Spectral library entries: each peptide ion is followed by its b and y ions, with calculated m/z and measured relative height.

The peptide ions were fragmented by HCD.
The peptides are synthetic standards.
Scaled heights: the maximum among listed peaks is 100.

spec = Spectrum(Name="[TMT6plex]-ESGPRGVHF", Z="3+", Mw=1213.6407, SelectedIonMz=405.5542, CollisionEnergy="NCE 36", ms2=[(166.09, 41, "y1"), (303.15, 12, "y2"), (359.21, 23, "b1"), (378.71, 67, "b5^2"), (407.22, 100, "b6^2"), (446.24, 20, "b2"), (456.76, 40, "b7^2"), (503.27, 46, "b3"), (525.29, 10, "b8^2"), (769.41, 3, "y7"), (813.44, 6, "b6"), (856.44, 6, "y8"), (912.51, 7, "b7")])

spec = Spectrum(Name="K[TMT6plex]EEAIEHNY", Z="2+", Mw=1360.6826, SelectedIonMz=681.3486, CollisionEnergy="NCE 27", ms2=[(296.12, 8, "y2"), (344.20, 1, "b4^2"), (400.74, 3, "b5^2"), (433.18, 34, "y3"), (465.26, 3, "b6^2"), (487.31, 6, "b2"), (533.79, 75, "b7^2"), (562.23, 14, "y4"), (590.81, 100, "b8^2"), (616.35, 8, "b3"), (675.31, 4, "y5"), (687.39, 22, "b4"), (746.35, 4, "y6"), (800.47, 36, "b5"), (875.39, 3, "y7"), (929.51, 93, "b6"), (1066.57, 12, "b7")])

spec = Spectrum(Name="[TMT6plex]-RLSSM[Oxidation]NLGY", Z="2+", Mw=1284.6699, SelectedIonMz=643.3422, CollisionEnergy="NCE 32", ms2=[(182.08, 40, "y1"), (239.10, 46, "y2"), (337.21, 6, "b4^2"), (352.19, 7, "y3"), (386.27, 13, "b1"), (410.73, 14, "b5^2"), (467.75, 100, "b6^2"), (499.36, 3, "b2"), (524.29, 64, "b7^2"), (552.81, 71, "b8^2"), (586.39, 6, "b3"), (673.42, 7, "b4"), (820.45, 7, "b5"), (934.50, 26, "b6"), (1047.58, 6, "b7"), (1104.60, 7, "b8")])

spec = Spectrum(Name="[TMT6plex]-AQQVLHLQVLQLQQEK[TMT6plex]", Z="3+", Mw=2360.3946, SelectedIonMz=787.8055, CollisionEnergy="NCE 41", ms2=[(301.21, 8, "b1"), (376.28, 32, "y1"), (429.27, 13, "b2"), (453.77, 78, "b6^2"), (505.32, 19, "y2"), (510.31, 24, "b7^2"), (557.32, 52, "b3"), (558.33, 10, "y7^2"), (574.34, 39, "b8^2"), (623.88, 10, "b9^2"), (633.38, 18, "y3"), (656.39, 71, "b4"), (680.42, 2, "b10^2"), (761.44, 15, "y4"), (769.48, 100, "b5"), (874.52, 11, "y5"), (906.54, 12, "b6"), (1002.58, 6, "y6"), (1019.62, 4, "b7"), (1115.66, 6, "y7"), (1147.68, 2, "b8"), (1214.73, 3, "y8"), (1246.75, 5, "b9"), (1342.79, 1, "y9")])

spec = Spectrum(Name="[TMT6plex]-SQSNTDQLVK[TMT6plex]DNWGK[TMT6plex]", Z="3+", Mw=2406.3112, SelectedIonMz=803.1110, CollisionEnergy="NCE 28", ms2=[(317.20, 25, "b1"), (376.28, 17, "y1"), (433.30, 50, "y2"), (445.26, 25, "b2"), (532.29, 8, "b3"), (603.36, 33, "y6^2"), (619.38, 25, "y3"), (646.34, 8, "b4"), (652.89, 17, "y7^2"), (709.43, 17, "y8^2"), (733.42, 83, "y4"), (773.46, 100, "y9^2"), (780.44, 42, "b10^2"), (837.96, 92, "b11^2"), (848.45, 33, "y5"), (862.41, 83, "b6"), (894.98, 17, "b12^2"), (990.47, 8, "b7"), (1205.70, 8, "y6")])

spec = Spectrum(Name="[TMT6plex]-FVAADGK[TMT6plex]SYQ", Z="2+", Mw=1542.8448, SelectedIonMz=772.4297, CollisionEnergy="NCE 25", ms2=[(147.08, 5, "y1"), (310.14, 3, "y2"), (377.24, 59, "b1"), (476.31, 52, "b2"), (547.34, 27, "b3"), (574.35, 20, "b7^2"), (617.86, 21, "b8^2"), (618.38, 25, "b4"), (699.40, 75, "b9^2"), (733.41, 100, "b5"), (754.43, 7, "y4"), (790.43, 3, "b6"), (811.45, 98, "y5"), (926.48, 14, "y6"), (997.52, 17, "y7"), (1068.55, 24, "y8"), (1167.62, 20, "y9")])

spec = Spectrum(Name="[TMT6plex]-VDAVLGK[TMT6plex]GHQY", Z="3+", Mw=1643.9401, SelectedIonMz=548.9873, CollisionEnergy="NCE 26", ms2=[(310.14, 13, "y2"), (444.27, 7, "b2"), (447.20, 4, "y3"), (459.75, 12, "y6^2"), (504.22, 5, "y4"), (515.30, 8, "b3"), (516.30, 11, "y7^2"), (571.37, 17, "b7^2"), (599.88, 26, "b8^2"), (601.35, 12, "y9^2"), (614.37, 21, "b4"), (658.86, 2, "y10^2"), (668.41, 100, "b9^2"), (727.46, 8, "b5"), (918.50, 9, "y6")])